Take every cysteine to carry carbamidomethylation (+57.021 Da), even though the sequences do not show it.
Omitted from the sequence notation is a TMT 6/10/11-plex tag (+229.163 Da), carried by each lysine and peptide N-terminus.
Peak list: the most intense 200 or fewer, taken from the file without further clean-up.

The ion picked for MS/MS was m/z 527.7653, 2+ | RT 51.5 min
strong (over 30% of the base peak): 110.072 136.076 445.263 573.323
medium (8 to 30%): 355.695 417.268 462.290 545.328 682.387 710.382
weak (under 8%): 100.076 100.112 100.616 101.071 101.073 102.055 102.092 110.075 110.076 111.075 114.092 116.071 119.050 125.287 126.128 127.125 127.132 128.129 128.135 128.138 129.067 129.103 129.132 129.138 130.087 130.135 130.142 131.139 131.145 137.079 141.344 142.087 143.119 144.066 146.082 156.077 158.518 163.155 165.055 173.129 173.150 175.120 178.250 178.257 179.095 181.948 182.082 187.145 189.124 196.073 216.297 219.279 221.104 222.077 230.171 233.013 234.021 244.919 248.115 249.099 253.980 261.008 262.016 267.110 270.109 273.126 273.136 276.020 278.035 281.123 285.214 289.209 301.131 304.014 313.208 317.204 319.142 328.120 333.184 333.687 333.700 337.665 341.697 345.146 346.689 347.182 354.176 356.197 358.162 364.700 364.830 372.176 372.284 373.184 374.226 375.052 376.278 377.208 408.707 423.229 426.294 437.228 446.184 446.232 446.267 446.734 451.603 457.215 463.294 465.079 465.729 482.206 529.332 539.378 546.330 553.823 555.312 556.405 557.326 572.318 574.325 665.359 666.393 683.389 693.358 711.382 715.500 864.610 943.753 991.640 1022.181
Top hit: SGAQHYY
Confidence: 95%
Mods: only the fixed ones
Mass error: +7.4 ppm
Share of listed intensity explained: 74%
Cleavages seen: 6 of 6
Precursor neutral mass: 1053.516 Da
Termini: one end was not made by the enzyme
Assignments: b4 573.323; H immonium 110.072; b3 445.263; Y immonium 136.076; a4 545.328; b5^2 355.695; a3 417.268; a5 682.387; b5 710.382; intact tag 230.171; b2 374.226; b4+i 574.325; int HY-CO 273.136; reporter ion 127.132; reporter ion 129.132; reporter ion 131.139; int HY 301.131; y2 345.146; reporter ion 128.129; reporter ion 130.135; reporter ion 129.138; reporter ion 131.145; reporter ion 126.128; reporter ion 127.125; reporter ion 130.142; b1 317.204; reporter ion 128.135; y3 482.206; y1 182.082; Q immonium 101.071; b3+i 446.267; a4+i 546.330; b5^2+i 356.197; b5-H2O^2 346.689; b5-NH3^2 347.182; int GA 129.067; b6^2 437.228; a1 289.209; b5-NH3 693.358; H immonium+i 111.075; a5+i 683.389; b4-H2O 555.312; b5+i 711.382; Y immonium+i 137.079; reporter ion 128.138

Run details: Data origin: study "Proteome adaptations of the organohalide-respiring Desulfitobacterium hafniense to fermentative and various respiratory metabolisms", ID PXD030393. Biological source: Desulfitobacterium hafniense DCB-2. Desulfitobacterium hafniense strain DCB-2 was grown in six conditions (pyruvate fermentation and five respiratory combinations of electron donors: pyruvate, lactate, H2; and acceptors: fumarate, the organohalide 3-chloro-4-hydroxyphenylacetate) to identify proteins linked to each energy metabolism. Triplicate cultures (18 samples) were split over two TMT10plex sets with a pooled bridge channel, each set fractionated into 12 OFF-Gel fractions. Sample details: strain: DCB-2; material: cells; extract: OFF-Gel peptide fraction; fraction: 10. Digest: trypsin. Mass spectrometer Orbitrap Fusion Lumos, fragmentation HCD.